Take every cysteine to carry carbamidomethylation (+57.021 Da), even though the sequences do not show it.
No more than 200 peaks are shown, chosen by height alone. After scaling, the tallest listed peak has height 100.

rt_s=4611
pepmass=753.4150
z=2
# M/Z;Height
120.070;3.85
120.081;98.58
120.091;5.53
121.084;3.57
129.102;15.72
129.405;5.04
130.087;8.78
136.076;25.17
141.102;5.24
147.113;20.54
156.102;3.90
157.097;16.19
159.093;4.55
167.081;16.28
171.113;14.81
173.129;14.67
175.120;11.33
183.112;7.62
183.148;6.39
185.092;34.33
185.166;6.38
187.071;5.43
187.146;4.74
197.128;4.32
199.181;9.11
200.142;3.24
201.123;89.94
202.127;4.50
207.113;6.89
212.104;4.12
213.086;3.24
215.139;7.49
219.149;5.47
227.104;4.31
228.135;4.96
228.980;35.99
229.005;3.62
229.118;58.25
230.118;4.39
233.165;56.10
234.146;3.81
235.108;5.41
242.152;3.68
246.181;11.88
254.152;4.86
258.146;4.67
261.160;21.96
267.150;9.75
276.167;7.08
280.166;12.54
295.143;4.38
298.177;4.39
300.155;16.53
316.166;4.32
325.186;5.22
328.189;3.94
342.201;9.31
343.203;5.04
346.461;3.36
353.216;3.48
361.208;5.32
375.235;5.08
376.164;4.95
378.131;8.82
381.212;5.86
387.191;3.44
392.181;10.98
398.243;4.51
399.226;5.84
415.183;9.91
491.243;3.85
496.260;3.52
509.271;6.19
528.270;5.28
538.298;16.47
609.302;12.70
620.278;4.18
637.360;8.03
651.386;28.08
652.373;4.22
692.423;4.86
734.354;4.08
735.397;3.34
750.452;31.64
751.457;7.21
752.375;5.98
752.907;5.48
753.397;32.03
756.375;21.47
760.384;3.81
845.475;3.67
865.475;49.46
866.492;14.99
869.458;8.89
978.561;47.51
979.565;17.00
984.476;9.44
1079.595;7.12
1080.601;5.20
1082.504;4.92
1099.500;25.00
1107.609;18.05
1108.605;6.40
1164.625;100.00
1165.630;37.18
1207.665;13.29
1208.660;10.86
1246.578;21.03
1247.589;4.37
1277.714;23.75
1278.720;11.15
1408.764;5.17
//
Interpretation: not identified
Precursor neutral mass: 1504.815 Da

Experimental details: Conditions of this sample: organism: Metallosphaera javensis and Candidatus Micrarchaeota ARM-1; material: whole cells; treatment: co-culture with symbiont ARM-1. Protein digestion was performed with trypsin. The peptide ions were fragmented by HCD; the mass spectrometer was Orbitrap Exploris 480.